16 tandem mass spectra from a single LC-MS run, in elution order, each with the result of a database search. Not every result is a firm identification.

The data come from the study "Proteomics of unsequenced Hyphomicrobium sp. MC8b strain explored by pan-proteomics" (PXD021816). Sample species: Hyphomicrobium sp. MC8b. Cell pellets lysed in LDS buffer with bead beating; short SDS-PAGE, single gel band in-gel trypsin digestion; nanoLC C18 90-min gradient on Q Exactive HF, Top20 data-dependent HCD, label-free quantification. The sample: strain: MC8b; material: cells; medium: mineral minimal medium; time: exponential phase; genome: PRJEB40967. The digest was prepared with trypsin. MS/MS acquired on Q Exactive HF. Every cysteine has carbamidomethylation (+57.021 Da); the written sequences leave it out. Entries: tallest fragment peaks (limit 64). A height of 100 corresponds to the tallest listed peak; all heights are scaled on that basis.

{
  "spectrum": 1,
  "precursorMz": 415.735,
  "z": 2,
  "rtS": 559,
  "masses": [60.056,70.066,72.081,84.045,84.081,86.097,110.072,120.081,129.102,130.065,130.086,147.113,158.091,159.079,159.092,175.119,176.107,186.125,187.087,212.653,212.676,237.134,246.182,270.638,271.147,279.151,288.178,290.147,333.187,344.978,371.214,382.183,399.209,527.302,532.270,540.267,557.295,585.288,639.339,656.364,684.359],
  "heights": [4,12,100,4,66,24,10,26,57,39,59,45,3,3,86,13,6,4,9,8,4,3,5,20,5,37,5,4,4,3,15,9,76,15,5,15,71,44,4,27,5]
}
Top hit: RGGQWVK
Reliability: 75%
Also possible: none of these (confidence 25%)
Interpreted peaks: 72.081: Imm-V; 159.092: Imm-W; 399.209: b4; 557.295: a5; 84.081: Imm-K-NH3; 130.086: y1-NH3; 129.102: y1-H2O; 147.113: y1; 585.288: b5; 656.364: a6; 371.214: a4; 382.183: b4-NH3; 246.182: y2; 684.359: b6; 84.045: Imm-Q-NH3

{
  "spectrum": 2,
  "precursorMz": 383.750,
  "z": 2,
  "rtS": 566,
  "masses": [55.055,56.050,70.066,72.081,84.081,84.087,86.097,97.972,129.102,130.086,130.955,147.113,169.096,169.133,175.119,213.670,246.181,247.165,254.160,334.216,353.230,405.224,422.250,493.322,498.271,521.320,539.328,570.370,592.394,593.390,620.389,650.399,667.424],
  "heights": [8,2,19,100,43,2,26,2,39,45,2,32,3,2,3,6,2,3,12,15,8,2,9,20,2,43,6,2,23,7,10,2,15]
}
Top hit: VPRPAVK
Reliability: 85%
Also possible: none of these (confidence 15%)
Modified residues: none
Intensity explained: 86%
Backbone bonds with an ion: 5 of 6
Interpreted peaks: 72.081: Imm-V; 130.086: y1-NH3; 521.320: b5; 84.081: Imm-K-NH3; 129.102: y1-H2O; 147.113: y1; 592.394: a6; 493.322: a5; 70.066: Imm-P; 334.216: y6++; 667.424: y6; 254.160: int. PR; 620.389: b6; 422.250: int. PRPA; 353.230: b3; 169.096: int. PA; 246.181: y2; 570.370: y5; 650.399: y6-NH3; 169.133: a2

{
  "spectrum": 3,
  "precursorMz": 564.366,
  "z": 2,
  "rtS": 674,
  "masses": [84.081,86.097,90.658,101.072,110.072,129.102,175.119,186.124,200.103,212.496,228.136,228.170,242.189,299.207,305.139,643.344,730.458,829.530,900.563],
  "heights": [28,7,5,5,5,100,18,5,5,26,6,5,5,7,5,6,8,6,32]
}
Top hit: KVAAAASKILR
Reliability: 85%
Also possible: VKAVNTIVRK (confidence 10%)
The evidence is split between these peptides.
Modified residues: none
Intensity explained: 36%
Backbone bonds with an ion: 3 of 10
Interpreted peaks under the best match: 900.563: y9; 84.081: Imm-K-NH3; 175.119: y1; 299.207: b3; 86.097: Imm-L/I; 829.530: y8; 228.170: b2

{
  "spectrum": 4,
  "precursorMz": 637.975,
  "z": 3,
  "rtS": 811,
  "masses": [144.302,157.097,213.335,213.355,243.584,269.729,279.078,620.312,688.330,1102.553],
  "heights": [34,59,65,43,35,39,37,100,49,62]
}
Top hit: VGADAVCHGATGKGNDQVR
Reliability: 60%
Also possible: none of these (confidence 40%)
Interpreted peaks: 620.312: y12++; 1102.553: y11; 157.097: b2; 688.330: y6

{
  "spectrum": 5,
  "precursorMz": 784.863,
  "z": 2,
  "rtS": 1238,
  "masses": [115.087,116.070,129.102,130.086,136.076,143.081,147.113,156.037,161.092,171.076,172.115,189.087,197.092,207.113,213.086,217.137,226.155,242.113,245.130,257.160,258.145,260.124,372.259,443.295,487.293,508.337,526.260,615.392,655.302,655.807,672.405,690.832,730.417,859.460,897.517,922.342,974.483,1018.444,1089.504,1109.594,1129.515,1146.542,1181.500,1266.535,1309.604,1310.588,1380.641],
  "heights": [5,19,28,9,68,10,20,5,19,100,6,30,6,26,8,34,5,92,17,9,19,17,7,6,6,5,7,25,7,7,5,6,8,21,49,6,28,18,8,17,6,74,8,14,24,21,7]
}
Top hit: no peptide assigned

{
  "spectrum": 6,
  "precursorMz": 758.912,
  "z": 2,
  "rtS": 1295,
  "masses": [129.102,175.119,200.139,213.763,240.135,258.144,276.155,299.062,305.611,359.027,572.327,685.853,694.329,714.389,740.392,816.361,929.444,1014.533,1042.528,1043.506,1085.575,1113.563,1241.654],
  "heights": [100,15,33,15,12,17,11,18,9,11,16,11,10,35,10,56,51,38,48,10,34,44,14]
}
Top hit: VAMQRDDLIAKEK
Reliability: 95%
Modified residues: none
Intensity explained: 74%
Backbone bonds with an ion: 6 of 12
Interpreted peaks: 129.102: y1-H2O; 816.361: b7; 929.444: b8; 1042.528: b9; 1113.563: b10; 1014.533: a9; 1085.575: a10; 200.139: int. AK; 258.144: y2-H2O; 1241.654: b11; 685.853: b12++; 276.155: y2

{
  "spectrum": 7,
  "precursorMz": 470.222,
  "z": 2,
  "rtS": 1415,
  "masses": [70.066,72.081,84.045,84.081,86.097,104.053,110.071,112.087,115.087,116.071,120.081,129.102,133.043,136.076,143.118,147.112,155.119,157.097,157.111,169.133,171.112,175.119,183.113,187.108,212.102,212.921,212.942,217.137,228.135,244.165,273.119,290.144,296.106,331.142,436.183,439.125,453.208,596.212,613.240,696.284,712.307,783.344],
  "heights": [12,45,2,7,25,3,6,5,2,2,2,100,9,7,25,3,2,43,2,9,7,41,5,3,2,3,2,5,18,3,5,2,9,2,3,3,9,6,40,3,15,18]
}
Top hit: no reliable match

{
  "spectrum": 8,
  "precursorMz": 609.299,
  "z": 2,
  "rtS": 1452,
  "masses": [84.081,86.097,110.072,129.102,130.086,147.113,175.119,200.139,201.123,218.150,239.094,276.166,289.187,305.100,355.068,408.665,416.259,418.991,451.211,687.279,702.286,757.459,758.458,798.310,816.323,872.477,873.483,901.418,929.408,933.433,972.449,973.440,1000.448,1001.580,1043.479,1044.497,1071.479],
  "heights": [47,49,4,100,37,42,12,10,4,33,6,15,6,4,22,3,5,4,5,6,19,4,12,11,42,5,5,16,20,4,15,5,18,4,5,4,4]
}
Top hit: EWRDDNLAAK
Reliability: 90%
Modified residues: none
Intensity explained: 79%
Backbone bonds with an ion: 5 of 9
Interpreted peaks: 129.102: y1-H2O; 86.097: Imm-L/I; 84.081: Imm-K-NH3; 147.113: y1; 816.323: b6; 130.086: y1-NH3; 218.150: y2; 929.408: b7; 702.286: b5; 1000.448: b8; 901.418: a7; 972.449: a8; 798.310: b6-H2O; 200.139: y2-H2O; 289.187: y3; 1071.479: b9; 201.123: y2-NH3; 408.665: b6++

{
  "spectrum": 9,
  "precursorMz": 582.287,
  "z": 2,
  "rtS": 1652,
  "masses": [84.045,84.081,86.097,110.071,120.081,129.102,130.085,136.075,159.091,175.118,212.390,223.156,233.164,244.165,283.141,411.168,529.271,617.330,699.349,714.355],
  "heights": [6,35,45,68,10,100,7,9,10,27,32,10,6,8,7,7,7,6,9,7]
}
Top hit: unidentified

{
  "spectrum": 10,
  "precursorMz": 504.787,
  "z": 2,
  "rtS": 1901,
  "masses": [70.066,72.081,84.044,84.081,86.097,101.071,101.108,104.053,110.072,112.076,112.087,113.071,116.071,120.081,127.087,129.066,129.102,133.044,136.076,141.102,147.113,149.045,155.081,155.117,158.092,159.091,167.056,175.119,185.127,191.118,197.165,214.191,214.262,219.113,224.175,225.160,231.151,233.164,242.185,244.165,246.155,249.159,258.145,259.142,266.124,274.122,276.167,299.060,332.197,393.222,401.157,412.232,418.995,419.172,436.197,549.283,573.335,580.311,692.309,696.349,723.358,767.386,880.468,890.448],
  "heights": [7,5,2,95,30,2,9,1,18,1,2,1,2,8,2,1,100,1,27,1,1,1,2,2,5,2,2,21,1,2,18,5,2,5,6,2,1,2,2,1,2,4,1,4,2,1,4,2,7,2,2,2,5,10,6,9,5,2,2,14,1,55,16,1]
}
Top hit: KITCIFAR
Reliability: 80%
Also possible: none of these (confidence 20%)
Interpreted peaks: 84.081: Imm-K-NH3; 767.386: y6; 86.097: Imm-L/I; 175.119: y1; 880.468: y7; 101.108: a1; 120.081: Imm-F; 332.197: int. IFA; 224.175: b2-H2O; 158.092: y1-NH3; 214.191: a2; 242.185: b2; 112.087: Imm-R-NH3; 246.155: y2; 393.222: y3; 225.160: b2-NH3; 133.044: Imm-C(cam)

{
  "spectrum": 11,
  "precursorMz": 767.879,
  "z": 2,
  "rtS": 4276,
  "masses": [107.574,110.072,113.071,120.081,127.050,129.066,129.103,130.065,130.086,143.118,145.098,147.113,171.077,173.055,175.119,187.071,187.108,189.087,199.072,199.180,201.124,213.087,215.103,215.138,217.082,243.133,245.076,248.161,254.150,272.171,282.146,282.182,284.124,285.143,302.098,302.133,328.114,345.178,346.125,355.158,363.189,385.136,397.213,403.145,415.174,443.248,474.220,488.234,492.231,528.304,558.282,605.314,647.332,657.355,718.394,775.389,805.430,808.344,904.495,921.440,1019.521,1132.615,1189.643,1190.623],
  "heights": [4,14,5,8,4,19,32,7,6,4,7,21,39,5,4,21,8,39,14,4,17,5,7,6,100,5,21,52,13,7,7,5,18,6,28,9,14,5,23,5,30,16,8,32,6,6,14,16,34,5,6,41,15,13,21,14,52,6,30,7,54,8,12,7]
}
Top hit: TDEGIDISLLEDSK
Reliability: 75%
Also possible: TDEGIDISLLDESK (confidence 15%)
The peaks leave doubt about the order of one residue pair.
Interpreted peaks under the best match: 217.082: b2; 1019.521: y9; 189.087: a2; 129.103: y1-H2O; 403.145: b4; 904.495: y8; 302.098: int. DEG; 346.125: b3; 147.113: y1; 385.136: b4-H2O; 199.072: b2-H2O; 328.114: b3-H2O; 1189.643: y11; 1132.615: y10; 443.248: int. SLLE; 130.086: y1-NH3

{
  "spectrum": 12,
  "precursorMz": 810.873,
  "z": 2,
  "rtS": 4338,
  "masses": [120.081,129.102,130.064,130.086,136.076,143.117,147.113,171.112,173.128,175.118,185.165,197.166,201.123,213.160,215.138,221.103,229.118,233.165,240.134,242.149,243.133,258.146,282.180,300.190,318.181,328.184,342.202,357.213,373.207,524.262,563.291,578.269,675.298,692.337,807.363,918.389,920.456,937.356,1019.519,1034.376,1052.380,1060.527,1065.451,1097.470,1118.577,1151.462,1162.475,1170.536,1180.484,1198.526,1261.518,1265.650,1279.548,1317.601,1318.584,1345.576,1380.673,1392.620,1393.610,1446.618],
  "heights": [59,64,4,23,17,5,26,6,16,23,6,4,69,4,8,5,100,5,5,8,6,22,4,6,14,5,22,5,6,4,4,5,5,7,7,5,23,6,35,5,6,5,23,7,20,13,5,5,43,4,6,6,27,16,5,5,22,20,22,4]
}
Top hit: no confident match

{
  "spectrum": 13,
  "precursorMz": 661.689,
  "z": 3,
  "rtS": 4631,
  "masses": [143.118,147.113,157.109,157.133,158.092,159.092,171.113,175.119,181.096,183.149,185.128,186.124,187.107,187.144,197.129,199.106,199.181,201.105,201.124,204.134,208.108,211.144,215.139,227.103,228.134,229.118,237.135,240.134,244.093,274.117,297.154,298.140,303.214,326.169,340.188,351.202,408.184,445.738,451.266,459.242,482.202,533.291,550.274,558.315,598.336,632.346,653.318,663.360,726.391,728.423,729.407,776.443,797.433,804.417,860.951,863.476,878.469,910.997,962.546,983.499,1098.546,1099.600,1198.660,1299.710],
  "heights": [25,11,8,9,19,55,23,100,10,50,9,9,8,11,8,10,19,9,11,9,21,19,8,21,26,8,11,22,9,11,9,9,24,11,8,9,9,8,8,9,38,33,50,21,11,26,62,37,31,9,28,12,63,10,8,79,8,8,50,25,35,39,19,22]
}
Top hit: MPIENVTVHVSLLGGGFGR
Reliability: 99%
Modified residues: none
Intensity explained: 34%
Backbone bonds with an ion: 9 of 18
Interpreted peaks: 175.119: y1; 863.476: y9; 550.274: y6; 962.546: y10; 1099.600: y11; 663.360: y7; 228.134: int. LGG; 1299.710: y13; 1198.660: y12; 158.092: y1-NH3; 776.443: y8; 201.105: a2; 340.188: int. PIE; 157.109: y1-H2O

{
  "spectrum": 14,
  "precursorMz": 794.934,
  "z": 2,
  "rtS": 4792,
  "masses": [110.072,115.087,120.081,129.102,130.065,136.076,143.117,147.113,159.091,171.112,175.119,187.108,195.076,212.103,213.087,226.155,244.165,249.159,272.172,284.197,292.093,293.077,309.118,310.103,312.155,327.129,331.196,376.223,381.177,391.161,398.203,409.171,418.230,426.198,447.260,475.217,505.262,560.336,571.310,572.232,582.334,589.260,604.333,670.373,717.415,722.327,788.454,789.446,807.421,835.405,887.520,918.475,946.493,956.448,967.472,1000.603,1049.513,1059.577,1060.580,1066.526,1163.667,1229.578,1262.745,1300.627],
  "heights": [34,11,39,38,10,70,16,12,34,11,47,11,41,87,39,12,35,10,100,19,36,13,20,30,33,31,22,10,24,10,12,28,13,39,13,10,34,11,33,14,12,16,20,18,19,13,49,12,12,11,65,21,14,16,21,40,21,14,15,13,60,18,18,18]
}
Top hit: no peptide assigned

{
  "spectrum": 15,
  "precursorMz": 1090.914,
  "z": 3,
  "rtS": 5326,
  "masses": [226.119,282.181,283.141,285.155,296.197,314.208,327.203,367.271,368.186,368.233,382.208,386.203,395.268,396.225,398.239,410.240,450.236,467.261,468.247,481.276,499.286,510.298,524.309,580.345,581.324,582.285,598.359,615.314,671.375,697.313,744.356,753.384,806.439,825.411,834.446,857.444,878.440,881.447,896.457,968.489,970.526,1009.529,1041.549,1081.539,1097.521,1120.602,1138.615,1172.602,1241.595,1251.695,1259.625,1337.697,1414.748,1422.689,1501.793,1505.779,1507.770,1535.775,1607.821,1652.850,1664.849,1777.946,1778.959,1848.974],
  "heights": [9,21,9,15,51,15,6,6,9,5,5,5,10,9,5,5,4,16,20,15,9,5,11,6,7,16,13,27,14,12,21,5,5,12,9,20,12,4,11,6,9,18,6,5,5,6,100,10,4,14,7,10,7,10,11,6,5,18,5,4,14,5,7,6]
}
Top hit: VTIVNAPGAGIADDKAIYSYIPAIIEFYTGK
Reliability: 99%
Modified residues: none
Intensity explained: 67%
Backbone bonds with an ion: 15 of 30
Interpreted peaks: 1138.615: y10; 296.197: b3-H2O; 615.314: y5; 744.356: y6; 282.181: int. IPA; 857.444: y7; 468.247: y4; 467.261: int. PGAGIA; 285.155: int. VNA; 314.208: b3; 671.375: int. PAIIEF; 1664.849: y14; 1251.695: y11; 598.359: b6; 1501.793: y13; 524.309: int. PAIIE; 395.268: b4-H2O; 396.225: int. PGAGI; 970.526: y8; 283.141: int. NAP; 226.119: int. APG; 1778.959: y15 iso1; 581.324: b6-NH3; 1414.748: y12; 327.203: int. IVN; 1848.974: y16; 1120.602: y10-H2O; 580.345: b6-H2O; 1041.549: y9; 806.439: b9-NH3; 398.239: int. IVNA; 382.208: int. VNAP; 1777.946: y15; 510.298: b5-NH3; 450.236: y4-H2O

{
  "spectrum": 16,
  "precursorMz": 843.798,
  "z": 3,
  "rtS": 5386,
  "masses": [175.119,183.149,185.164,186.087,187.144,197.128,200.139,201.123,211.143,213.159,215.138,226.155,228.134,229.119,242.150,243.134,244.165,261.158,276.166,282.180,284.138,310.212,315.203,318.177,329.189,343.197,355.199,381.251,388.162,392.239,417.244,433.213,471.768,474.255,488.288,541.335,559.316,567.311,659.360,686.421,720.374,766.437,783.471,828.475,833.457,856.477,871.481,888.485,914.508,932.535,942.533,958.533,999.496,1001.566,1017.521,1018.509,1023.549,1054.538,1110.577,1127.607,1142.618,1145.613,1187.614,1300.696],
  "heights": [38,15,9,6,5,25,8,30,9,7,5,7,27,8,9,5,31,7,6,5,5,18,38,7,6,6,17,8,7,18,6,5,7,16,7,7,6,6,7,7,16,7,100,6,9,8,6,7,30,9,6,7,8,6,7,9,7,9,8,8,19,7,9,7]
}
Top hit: NAPEKLFVLDFLDLMPPTLVTR
Reliability: 90%
Modified residues: none
Intensity explained: 36%
Backbone bonds with an ion: 8 of 21
Interpreted peaks: 783.471: y7; 175.119: y1; 914.508: y8; 1142.618: y10; 392.239: y7++; 355.199: int. PEK; 856.477: y15-H2O++; 1127.607: b10; 1110.577: b10-NH3; 766.437: y7-NH3; 318.177: b6-H2O++; 686.421: y6; 186.087: b2; 276.166: y2